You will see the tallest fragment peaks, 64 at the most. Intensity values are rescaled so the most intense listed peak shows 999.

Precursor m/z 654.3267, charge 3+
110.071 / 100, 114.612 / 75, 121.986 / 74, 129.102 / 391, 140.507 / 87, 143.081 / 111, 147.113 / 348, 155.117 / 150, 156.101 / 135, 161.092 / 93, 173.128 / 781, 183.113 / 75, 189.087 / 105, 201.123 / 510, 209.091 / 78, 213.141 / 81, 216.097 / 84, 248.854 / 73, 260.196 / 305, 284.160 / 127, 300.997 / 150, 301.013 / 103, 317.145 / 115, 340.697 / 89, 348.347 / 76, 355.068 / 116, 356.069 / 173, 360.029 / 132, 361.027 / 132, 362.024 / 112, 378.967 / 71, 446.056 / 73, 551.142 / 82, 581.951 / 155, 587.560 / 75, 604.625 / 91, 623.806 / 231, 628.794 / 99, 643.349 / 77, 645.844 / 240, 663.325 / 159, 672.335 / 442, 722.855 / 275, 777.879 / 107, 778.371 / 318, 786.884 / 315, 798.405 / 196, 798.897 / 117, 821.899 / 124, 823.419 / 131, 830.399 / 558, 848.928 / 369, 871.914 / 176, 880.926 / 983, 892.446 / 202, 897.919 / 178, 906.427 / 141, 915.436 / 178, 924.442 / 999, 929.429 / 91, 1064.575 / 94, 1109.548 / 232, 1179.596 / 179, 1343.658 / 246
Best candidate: LSTSQTPHGQTTK[+72.0211]M[+15.9949]DLK, probability 0.80; other, probability 0.20
Measured neutral mass: 1959.958 Da
Fragment matches: y1 at 147.113, y2 at 260.196, y6 at 823.419, y9 at 1109.548, y10^2 at 623.806, y11 at 1343.658, y11^2 at 672.335, y12^2 at 722.855, y13^2 at 786.884, y14^2 at 830.399, y15^2 at 880.926, y16^2 at 924.442, b2 at 201.123, y1-H2O at 129.102, y11-H2O^2 at 663.325, y13-H2O^2 at 777.879, y13-NH3^2 at 778.371, y14-CH4SO^2 at 798.405, y15-CH4SO^2 at 848.928, y15-H2O^2 at 871.914, y16-CH4SO^2 at 892.446, y16-H2O^2 at 915.436, b2-H2O at 183.113, b3-H2O at 284.160, a2 at 173.128, ST-CO internal at 161.092, ST internal at 189.087, SQ internal at 216.097, TSQ internal at 317.145, immonium H at 110.071

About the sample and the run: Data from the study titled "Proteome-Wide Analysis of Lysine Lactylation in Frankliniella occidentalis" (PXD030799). The sample was taken from Frankliniella sp. BIOUG14947-G11. The sample: material: whole insect; extract: anti-lactyllysine immunoaffinity enrichment. The proteins were cleaved with trypsin. These are HCD spectra acquired on Q Exactive HF.